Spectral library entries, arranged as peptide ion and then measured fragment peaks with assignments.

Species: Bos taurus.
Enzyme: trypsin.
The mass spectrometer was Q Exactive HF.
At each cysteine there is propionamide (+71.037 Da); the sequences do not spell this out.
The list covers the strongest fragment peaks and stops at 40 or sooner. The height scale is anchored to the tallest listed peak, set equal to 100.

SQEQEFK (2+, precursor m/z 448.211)
(70.066, 81)
(72.081, 26)
(74.061, 36)
(84.045, 23) "immonium E-H2O"
(84.081, 43) "immonium K-NH3"
(86.097, 28)
(101.071, 20) "immonium Q"
(102.055, 15) "immonium E"
(105.066, 92)
(110.072, 18)
(120.081, 18) "immonium F"
(129.102, 37) "y1-H2O"
(130.086, 20) "y1-NH3"
(136.076, 30)
(147.113, 50) "y1"
(171.076, 26)
(175.119, 46)
(181.061, 30)
(189.087, 22)
(199.072, 36) "b2-NH3"
(205.064, 14)
(212.959, 14)
(213.087, 24)
(216.098, 73) "b2"
(248.160, 15)
(294.182, 31) "y2"
(304.161, 18)
(340.156, 100)
(405.212, 14) "y3-H2O"
(415.711, 30)
(416.184, 19)
(430.231, 39)
(467.225, 36)
(582.250, 29)
(619.304, 17)
(662.309, 15) "y5-H2O"
(679.298, 15)
(680.324, 38) "y5"
(757.343, 13)
(791.356, 14) "y6-NH3"
Confidence: fairly confident

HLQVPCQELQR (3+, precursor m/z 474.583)
(101.071, 30) "immonium Q"
(102.055, 30) "immonium E"
(110.071, 52) "immonium H"
(120.081, 34)
(129.102, 55)
(130.086, 36)
(136.075, 46)
(143.118, 17)
(147.113, 32)
(159.113, 22)
(171.112, 25)
(173.128, 64)
(175.119, 49) "y1"
(183.112, 15)
(201.123, 100)
(211.144, 15)
(218.150, 19)
(228.134, 14)
(251.149, 29) "b2"
(282.180, 17)
(303.559, 17)
(361.196, 25) "b3-H2O"
(379.209, 31) "b3"
(416.260, 34) "y3"
(443.236, 14)
(445.278, 27)
(478.279, 74) "b4"
(479.275, 15)
(545.304, 35) "y4"
(645.389, 20)
(646.397, 35)
(647.398, 50)
(648.392, 24)
(656.332, 17) "y5-NH3"
(673.358, 46) "y5"
(676.326, 36)
(745.463, 24)
(746.467, 45)
(833.493, 44)
(1415.446, 15)
Confidence: confident

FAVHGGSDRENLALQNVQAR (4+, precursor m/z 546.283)
(157.134, 8)
(169.098, 16)
(171.113, 13) "int AV"
(173.130, 11)
(175.119, 34) "y1"
(199.180, 18)
(201.123, 11)
(244.165, 12)
(246.156, 11) "y2"
(249.161, 13)
(303.558, 10)
(374.215, 53) "y3"
(427.180, 11)
(427.242, 8)
(455.239, 10) "b4"
(473.284, 20) "y4"
(483.722, 9)
(519.237, 12)
(570.298, 14) "y5-NH3"
(585.765, 57) "b11²⁺"
(587.328, 58) "y5"
(628.315, 16)
(642.311, 67) "b12²⁺"
(663.332, 8)
(677.828, 100) "b13²⁺"
(679.862, 11)
(680.362, 17)
(689.304, 9)
(698.356, 25) "y6-NH3"
(715.384, 17) "y6"
(718.373, 17)
(734.367, 17) "b14²⁺"
(798.405, 10) "b15²⁺"
(801.399, 9)
(849.445, 9)
(855.426, 10) "b16²⁺"
(864.448, 9) "y16²⁺"
(865.412, 22)
(900.426, 8)
(920.459, 10)
Confidence: confident

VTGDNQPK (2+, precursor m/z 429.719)
(60.056, 4)
(70.066, 13) "immonium P"
(72.081, 100) "immonium V"
(74.060, 10) "immonium T"
(84.045, 12) "immonium Q-NH3"
(84.081, 24) "immonium K-NH3"
(86.097, 8)
(101.071, 6) "immonium Q"
(102.055, 4)
(110.071, 11)
(112.087, 5)
(115.087, 4)
(128.107, 15)
(129.102, 29) "y1-H2O"
(130.086, 6) "y1-NH3"
(136.062, 4)
(136.075, 4)
(147.112, 18) "y1"
(155.118, 5)
(158.092, 3)
(159.076, 4) "int TG"
(173.128, 44) "a2"
(175.119, 14)
(201.123, 22) "b2"
(212.971, 5)
(240.134, 5) "b3-H2O"
(244.165, 17) "y2"
(329.189, 6)
(343.172, 26)
(359.028, 8)
(380.185, 5) "y7²⁺"
(402.209, 12)
(406.204, 4)
(412.189, 6)
(421.210, 14) "prec-NH3²⁺"
(421.706, 4)
(486.263, 5) "y4"
(658.315, 24) "y6"
(759.355, 12) "y7"
(760.368, 4)
Confidence: confident

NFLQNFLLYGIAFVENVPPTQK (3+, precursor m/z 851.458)
(219.113, 3) "int AF"
(234.124, 11) "a2"
(242.150, 4) "int LQ"
(262.118, 9) "b2"
(296.160, 3) "int PPT"
(343.162, 3) "int VEN"
(375.204, 12) "b3"
(424.219, 4) "int PPTQ"
(442.229, 10) "int VENV"
(473.276, 7) "y4"
(486.234, 3) "b4-NH3"
(503.256, 3) "b4"
(552.319, 6) "y5-H2O"
(570.222, 3)
(570.325, 100) "y5"
(570.433, 3)
(589.298, 3)
(605.818, 3)
(662.358, 3)
(669.390, 4) "y6"
(747.348, 4) "b6-NH3"
(764.371, 4) "b6"
(783.439, 5) "y7"
(824.418, 3)
(843.428, 4)
(860.438, 5) "b7-NH3"
(877.453, 6) "b7"
(894.457, 4) "y8-H2O"
(912.476, 11) "y8"
(949.513, 3)
(973.515, 6) "b8-NH3"
(990.532, 4) "b8"
(994.514, 3) "y9-NH3"
(1011.553, 8) "y9"
(1012.543, 5)
(1136.576, 3) "b9-NH3"
(1158.607, 9) "y10"
(1193.600, 5) "b10-NH3"
(1210.630, 7) "b10"
(1229.657, 6) "y11"
Confidence: confident